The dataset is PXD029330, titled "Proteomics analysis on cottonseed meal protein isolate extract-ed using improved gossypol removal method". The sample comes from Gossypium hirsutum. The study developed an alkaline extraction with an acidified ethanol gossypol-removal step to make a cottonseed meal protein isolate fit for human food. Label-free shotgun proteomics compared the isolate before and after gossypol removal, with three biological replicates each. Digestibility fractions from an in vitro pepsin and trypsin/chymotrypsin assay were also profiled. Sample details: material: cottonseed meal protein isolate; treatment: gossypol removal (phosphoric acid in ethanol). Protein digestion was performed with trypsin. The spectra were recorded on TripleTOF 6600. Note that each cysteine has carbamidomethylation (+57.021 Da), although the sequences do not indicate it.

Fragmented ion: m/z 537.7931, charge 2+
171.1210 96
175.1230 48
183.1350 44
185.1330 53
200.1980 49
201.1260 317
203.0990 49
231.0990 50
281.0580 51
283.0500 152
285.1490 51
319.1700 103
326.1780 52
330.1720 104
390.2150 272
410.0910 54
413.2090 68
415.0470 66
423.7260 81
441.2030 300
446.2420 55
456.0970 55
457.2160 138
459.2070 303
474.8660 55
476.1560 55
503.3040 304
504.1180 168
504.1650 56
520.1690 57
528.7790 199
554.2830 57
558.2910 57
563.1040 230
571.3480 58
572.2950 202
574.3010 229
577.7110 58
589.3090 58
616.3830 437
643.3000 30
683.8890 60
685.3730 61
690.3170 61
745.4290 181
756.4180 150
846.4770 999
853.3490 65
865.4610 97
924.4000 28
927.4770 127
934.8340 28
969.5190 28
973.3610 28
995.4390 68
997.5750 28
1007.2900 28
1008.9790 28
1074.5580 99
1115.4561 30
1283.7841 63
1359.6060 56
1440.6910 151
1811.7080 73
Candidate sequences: {"DITELIASGR": "very strong"}
Modified residues: none; Explained intensity: 55%; Bonds covered: 7 of 9
Identified fragments:
175.12  y(1)
201.13  a(2)
231.10  int. TE
319.17  y(3)
330.17  b(3)
390.22  y(4)
441.20  b(4)-H2O
459.21  b(4)
503.30  y(5)
528.78  precursor-H2O++
554.28  b(5)-H2O
572.30  b(5)
616.38  y(6)
685.37  b(6)
745.43  y(7)
756.42  b(7)
846.48  y(8)